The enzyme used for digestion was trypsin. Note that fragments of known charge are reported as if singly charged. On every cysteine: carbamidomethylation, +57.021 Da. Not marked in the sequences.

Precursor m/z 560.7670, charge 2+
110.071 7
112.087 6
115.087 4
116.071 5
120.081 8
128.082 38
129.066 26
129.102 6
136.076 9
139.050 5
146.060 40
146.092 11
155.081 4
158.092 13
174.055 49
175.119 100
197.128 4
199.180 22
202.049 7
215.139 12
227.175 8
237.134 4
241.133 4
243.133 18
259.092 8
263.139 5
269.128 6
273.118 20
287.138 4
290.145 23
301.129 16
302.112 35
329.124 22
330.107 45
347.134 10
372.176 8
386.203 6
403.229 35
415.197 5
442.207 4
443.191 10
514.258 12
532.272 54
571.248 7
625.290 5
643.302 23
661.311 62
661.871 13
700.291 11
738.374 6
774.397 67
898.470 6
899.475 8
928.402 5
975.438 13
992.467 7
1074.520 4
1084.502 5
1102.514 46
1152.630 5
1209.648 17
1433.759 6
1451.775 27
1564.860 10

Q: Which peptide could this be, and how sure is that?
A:
#1 QW(+31.99)LEEIDR, 90%

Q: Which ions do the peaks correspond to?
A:
- imm(R-17), 112.087
- y_1-17, 158.092
- y_1, 175.119
- internal LE-28, 215.139
- internal LE, 243.133
- internal EE, 259.092
- y_2-17, 273.118
- y_2, 290.145
- b_2-18, 329.124
- b_2-17, 330.107
- b_2, 347.134
- internal LEE, 372.176
- y_3-17, 386.203
- y_3, 403.229
- b_3-18, 442.207
- b_3-17, 443.191
- y_4-18, 514.258
- y_4, 532.272
- b_4-18, 571.248
- y_5-18, 643.302
- y_5, 661.311
- b_5-18, 700.291
- y_6, 774.397
- b_7-18, 928.402
- y_7-17, 975.438
- y_7, 992.467

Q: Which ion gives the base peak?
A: m/z 175.119 is assigned as y_1, that is, the last residue (R), charge 1+.

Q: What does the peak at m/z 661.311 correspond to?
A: The peak at m/z 661.311 is the ion y_5, which here means the last 5 residues (EEIDR), charge 1+.

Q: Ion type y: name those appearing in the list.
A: y1, y2, y3, y4, y5, y6 and y7.